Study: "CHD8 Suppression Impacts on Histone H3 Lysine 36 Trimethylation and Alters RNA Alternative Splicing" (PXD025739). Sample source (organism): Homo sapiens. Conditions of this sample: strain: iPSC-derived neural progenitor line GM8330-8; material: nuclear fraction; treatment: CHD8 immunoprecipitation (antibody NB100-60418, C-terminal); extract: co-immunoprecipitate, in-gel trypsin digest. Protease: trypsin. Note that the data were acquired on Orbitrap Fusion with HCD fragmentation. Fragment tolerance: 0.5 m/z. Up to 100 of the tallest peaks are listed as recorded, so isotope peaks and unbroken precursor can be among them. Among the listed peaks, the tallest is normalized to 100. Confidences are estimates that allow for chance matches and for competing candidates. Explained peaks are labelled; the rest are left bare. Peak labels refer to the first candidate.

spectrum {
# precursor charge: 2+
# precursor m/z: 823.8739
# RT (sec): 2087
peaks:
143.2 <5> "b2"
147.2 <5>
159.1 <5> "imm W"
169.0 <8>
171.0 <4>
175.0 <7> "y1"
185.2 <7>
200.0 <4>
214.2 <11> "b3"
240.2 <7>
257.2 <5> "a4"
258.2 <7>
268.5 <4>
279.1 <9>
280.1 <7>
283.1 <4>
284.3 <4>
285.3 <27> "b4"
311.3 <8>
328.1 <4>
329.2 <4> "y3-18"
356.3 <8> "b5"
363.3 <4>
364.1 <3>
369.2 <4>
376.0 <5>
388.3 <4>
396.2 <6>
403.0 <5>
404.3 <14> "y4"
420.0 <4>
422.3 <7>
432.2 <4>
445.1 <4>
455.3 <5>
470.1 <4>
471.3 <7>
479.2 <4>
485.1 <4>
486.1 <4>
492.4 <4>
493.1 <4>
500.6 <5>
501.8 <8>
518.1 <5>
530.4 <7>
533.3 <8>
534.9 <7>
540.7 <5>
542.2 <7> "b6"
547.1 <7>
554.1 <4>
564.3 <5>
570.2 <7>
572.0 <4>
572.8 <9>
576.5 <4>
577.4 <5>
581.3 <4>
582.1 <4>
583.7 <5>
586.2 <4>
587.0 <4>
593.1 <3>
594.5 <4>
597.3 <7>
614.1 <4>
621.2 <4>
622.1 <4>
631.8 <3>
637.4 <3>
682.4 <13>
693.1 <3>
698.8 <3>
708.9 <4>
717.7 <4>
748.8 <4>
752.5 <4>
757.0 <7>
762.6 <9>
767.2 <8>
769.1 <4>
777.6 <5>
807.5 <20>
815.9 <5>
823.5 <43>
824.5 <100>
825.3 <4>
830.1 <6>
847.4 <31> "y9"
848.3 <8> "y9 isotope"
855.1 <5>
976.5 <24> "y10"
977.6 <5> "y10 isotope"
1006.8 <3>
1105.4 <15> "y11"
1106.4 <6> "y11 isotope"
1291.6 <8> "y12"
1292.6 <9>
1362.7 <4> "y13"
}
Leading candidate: AAAAAWEEPSSGN[+0.9840]GTAR
How sure: fairly confident, 90%
PTMs: deamidation on N13 | Chemical formula: C68H103N21O27 | Monoisotopic mass: 1645.7332 Da | Precursor mass error: +0.0 ppm | Neutral mass: 1645.733 Da